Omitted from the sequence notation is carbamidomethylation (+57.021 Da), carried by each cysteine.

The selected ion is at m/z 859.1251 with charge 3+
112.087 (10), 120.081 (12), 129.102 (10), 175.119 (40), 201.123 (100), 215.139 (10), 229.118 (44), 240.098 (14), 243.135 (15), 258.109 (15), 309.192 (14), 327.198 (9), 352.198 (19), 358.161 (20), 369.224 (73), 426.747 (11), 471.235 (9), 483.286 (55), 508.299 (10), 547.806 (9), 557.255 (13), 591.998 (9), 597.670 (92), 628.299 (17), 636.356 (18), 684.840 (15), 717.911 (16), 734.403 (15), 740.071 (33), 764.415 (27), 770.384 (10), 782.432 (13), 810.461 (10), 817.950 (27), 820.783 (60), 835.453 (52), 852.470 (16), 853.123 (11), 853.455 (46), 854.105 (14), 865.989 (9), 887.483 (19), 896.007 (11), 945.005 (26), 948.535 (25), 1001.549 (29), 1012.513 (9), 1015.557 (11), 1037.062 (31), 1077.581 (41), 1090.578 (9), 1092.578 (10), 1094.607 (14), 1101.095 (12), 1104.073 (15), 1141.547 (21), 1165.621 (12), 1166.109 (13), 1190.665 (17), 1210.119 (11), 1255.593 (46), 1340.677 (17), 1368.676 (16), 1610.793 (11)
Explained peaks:
175.12 y(1) +R
369.22 y(3) +PP
327.20 y(5)²⁺ +QR
852.47 y(7) +AQ
426.75 y(7)²⁺
483.29 y(8)²⁺ +I
1094.61 y(9) +E
547.81 y(9)²⁺
717.91 y(12)²⁺ +NII
782.43 y(13)²⁺ +E
817.95 y(14)²⁺ +A
896.01 y(15)²⁺ +R
740.07 y(19)³⁺
820.78 y(21)³⁺ +LE
229.12 b(2) +DL
358.16 b(3) +E
557.26 b(5) +QA
471.24 b(8)²⁺ +LDR
1012.51 b(9) +A
1141.55 b(10) +E
1255.59 b(11) +N
628.30 b(11)²⁺
1368.68 b(12) +I
684.84 b(12)²⁺
1610.79 b(14) +IE
1104.07 b(19)²⁺
352.20 y(3)-NH3
508.30 y(4)-NH3
636.36 y(5)-NH3
764.42 y(6)-NH3
835.45 y(7)-NH3
948.54 y(8)-NH3
1077.58 y(9)-NH3
1190.67 y(10)-NH3
887.48 y(15)-NH3²⁺
945.01 y(16)-NH3²⁺
1001.55 y(17)-NH3²⁺
1037.06 y(18)-NH3²⁺
1101.10 y(19)-NH3²⁺
1165.62 y(20)-NH3²⁺
201.12 a(2)
1340.68 a(12)
853.12 precursor-H2O³⁺
853.46 precursor-NH3³⁺
215.14 internal-LE-CO
240.10 internal-EQ-H2O
243.14 internal-LE
258.11 internal-EQ
112.09 immonium R-NH3
First choice: DLEQALDRAENIIEIAQQRPPR (very strong)
Modifications: none
Elemental formula: C109H183N35O37
Bonds covered: 16 of 21
Precursor neutral mass: 2574.353 Da

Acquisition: The data were collected using HCD fragmentation. Source: synthetic peptides.